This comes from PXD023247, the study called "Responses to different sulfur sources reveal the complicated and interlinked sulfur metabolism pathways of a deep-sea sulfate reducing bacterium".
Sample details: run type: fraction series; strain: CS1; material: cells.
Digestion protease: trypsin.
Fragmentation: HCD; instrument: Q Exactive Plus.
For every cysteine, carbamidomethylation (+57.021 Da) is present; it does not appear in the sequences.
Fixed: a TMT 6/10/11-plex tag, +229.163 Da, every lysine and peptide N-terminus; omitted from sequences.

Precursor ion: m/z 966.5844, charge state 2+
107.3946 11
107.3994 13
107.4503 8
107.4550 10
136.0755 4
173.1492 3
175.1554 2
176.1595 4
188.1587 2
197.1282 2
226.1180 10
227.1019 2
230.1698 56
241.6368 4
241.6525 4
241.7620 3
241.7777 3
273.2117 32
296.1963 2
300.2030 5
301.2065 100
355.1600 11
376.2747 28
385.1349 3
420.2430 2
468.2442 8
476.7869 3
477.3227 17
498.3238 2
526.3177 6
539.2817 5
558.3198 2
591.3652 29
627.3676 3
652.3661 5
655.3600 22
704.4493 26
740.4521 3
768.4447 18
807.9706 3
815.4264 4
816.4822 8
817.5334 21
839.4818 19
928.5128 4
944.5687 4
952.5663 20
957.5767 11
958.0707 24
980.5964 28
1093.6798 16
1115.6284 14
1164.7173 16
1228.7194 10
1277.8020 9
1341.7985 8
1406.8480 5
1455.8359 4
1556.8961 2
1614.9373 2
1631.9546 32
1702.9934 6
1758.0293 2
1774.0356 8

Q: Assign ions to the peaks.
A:
- 136.0755: imm. Y
- 226.1180: int(PQ)
- 230.1698: whole tag
- 273.2117: a_1+
- 301.2065: b_1+
- 355.1600: int(PQE)
- 376.2747: y_1+
- 468.2442: int(PQEL)
- 477.3227: y_2+
- 498.3238: a_3+
- 526.3177: b_3+
- 539.2817: int(PQELA)
- 591.3652: y_3+
- 627.3676: a_4+
- 652.3661: int(PQELAL)
- 655.3600: b_4+
- 704.4493: y_4+
- 740.4521: a_5+
- 768.4447: b_5+
- 807.9706: y_12-NH3++
- 816.4822: y_12++
- 817.5334: y_5+
- 839.4818: b_6+
- 952.5663: b_7+
- 957.5767: parent-H2O++
- 958.0707: parent-NH3++
- 980.5964: y_6+
- 1093.6798: y_7+
- 1115.6284: b_8+
- 1164.7173: y_8+
- 1228.7194: b_9+
- 1277.8020: y_9+
- 1341.7985: b_10+
- 1406.8480: y_10+
- 1455.8359: b_11+
- 1556.8961: b_12+
- 1614.9373: y_12-NH3+
- 1631.9546: y_12+

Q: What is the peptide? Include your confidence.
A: APQELALYLLNTK
Assignment confidence: secure, 99%
Alternative assignments: none found

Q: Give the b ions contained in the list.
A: b1, b3, b4, b5, b6, b7, b8, b9, b10, b11 and b12.